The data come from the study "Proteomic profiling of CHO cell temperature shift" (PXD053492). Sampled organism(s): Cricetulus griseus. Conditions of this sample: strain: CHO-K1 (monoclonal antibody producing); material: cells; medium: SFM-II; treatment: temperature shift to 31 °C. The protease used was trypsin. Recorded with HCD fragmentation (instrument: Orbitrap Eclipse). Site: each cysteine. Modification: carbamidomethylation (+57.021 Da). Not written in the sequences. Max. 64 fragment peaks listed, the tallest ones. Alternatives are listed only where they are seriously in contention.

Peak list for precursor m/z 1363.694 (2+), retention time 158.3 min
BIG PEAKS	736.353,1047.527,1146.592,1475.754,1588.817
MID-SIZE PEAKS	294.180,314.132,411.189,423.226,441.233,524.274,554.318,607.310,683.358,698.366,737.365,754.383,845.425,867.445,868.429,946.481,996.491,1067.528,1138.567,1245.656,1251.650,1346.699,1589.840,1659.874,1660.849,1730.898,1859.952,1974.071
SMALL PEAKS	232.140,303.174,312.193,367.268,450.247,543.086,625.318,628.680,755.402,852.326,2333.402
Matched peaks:
mz,ion
232.140,y2
303.174,y3
450.247,y4
698.366,y6
845.425,y7
946.481,y8
1047.527,y9
1146.592,y10
1245.656,y11
1346.699,y12
1475.754,y13
1588.817,y14
1659.874,y15
1730.898,y16
1859.952,y17
314.132,b3
411.189,b4
524.274,b5
625.318,b6
867.445,b8
996.491,b9
1067.528,b10
1138.567,b11
1251.650,b12
607.310,b6-H2O
736.353,b7-H2O
294.180,internal PLT-H2O
312.193,internal PLT
441.233,internal EPLT
554.318,internal PLTEL
683.358,internal PLTELE
First choice: (+42.01)-AAEPLTELEAAIETVVTTFFTFAGR - confident
Chemical formula: C125H192N28O40 | Calculated mass: 2725.3851 Da | Matched intensity: 80% | Bond coverage: 19 of 24 | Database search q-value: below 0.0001 | Stretches of unproven order: A1-E3, E7-L8, F20-T21, G24-R25